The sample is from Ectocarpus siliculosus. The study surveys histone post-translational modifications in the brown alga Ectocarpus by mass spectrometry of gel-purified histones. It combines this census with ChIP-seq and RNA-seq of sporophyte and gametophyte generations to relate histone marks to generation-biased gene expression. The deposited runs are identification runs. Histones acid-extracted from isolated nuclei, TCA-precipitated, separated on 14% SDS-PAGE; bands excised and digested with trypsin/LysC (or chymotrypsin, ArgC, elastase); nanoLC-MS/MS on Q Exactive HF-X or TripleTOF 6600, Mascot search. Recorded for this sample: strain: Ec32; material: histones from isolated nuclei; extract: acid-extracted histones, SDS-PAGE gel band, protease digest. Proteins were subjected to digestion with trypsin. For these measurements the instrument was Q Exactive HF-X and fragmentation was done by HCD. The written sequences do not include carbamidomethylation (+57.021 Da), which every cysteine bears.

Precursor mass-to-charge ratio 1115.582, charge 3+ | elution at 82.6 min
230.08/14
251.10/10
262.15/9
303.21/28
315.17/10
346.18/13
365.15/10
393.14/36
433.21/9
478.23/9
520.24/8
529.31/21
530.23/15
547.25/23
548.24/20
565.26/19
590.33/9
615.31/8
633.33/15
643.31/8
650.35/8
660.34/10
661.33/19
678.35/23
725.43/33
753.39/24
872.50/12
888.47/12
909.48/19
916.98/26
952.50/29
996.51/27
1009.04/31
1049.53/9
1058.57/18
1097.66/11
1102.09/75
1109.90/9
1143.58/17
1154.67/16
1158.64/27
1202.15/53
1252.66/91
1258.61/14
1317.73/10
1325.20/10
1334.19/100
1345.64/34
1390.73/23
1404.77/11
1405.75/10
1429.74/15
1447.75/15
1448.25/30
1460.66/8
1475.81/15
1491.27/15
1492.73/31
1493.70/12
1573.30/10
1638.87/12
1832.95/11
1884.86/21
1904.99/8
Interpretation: LSYSNLYTSISVLAGHYASYGPKFPVPEKR
Est. probability: 99%
Mods: none | Formula: C156H234N38O44 | Calculated mass: 3343.7241 Da | Share of listed intensity explained: 71% | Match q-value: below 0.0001 | Protein: Photosystem II 11 kDa protein (PSB, D8LJ72) | Organism: Ectocarpus siliculosus | Neutral mass: 3343.724 Da
Assignments: 1334.19: y24++, 1252.66: y23++, 1102.09: y20++, 1202.15: y22++, 725.43: y6+, 1009.04: y18++, 1448.25: b27-H2O++, 952.50: y17++, 303.21: y2+, 1158.64: y21++, 916.98: y16++, 1390.73: y25++, 678.35: b6+, 547.25: b5-H2O+, 529.31: y4+, 548.24: b5-NH3+, 565.26: b5+, 661.33: b6-NH3+, 1058.57: y19++, 1154.67: y10+, 1491.27: y27++, 1475.81: y13+, 1447.75: y26++, 346.18: b3-H2O+, 872.50: y7+, 888.47: y15++, 1638.87: y14+, 1832.95: y16+, 1404.77: y12+, 1097.66: y9+, 315.17: SNL internal, 1317.73: y11+, 660.34: b6-H2O+, 1325.20: y24-H2O++, 365.15: YSN internal, 251.10: SY internal, 1109.90: precursor-NH3+++, 478.23: YSNL internal, 433.21: b4-H2O+, 650.35: y11-H2O++